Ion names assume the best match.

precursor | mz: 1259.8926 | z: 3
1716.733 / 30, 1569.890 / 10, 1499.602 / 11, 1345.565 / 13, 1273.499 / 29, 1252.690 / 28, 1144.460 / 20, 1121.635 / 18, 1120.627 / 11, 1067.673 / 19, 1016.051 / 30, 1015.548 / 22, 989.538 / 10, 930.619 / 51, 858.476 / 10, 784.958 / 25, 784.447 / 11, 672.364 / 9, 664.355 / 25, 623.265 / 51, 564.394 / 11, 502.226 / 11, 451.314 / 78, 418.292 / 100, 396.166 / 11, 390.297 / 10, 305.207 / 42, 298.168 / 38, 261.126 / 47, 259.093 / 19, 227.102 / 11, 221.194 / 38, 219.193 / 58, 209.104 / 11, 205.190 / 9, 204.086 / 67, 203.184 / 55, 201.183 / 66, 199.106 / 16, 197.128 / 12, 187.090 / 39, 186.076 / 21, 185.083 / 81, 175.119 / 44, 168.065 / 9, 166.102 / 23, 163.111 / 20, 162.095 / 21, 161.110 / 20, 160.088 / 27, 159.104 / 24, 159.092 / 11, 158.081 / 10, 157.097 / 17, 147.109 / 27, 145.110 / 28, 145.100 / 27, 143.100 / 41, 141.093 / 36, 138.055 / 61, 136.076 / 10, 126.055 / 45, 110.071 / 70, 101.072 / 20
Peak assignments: 101.072 Imm-Q, 110.071 Imm-H, 136.076 Imm-Y, 175.119 y1, 390.297 a1, 418.292 b1, 623.265 y5, 664.355 b3, 1144.460 b7, 1273.499 b8, 1499.602 b10, 1716.733 y15
Suggested sequence: [+304.2054]-LMDEC[+45.9877]SDEPEIQAHLGQADYMSLLDAC[+45.9877]VER [high, 90%]
Modified residues: an iTRAQ 8-plex tag on the N-terminus, methylthio (MMTS) blocking on C5 and methylthio (MMTS) blocking on C27
Chemical formula: C149[13C]7H249N40[15N]O55S6
Theoretical neutral mass: 3776.6477 Da
Mass error: +2.2 ppm
Share of listed intensity explained: 22%
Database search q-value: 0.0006
Precursor neutral mass: 3776.656 Da
Order taken from the database: M2-D3, E4-D7, P9-E10, I11-L15, G16-D25, A26-E29

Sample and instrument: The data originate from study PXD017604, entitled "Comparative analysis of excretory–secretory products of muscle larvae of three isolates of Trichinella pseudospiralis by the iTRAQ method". The sample originates from Trichinella pseudospiralis. The sample: material: excretory-secretory products of muscle larvae; time: muscle larva stage; isolates mixed: USA, Australia, Russia (2 channels each). The proteins underwent trypsin digestion. For these measurements the instrument was Q Exactive.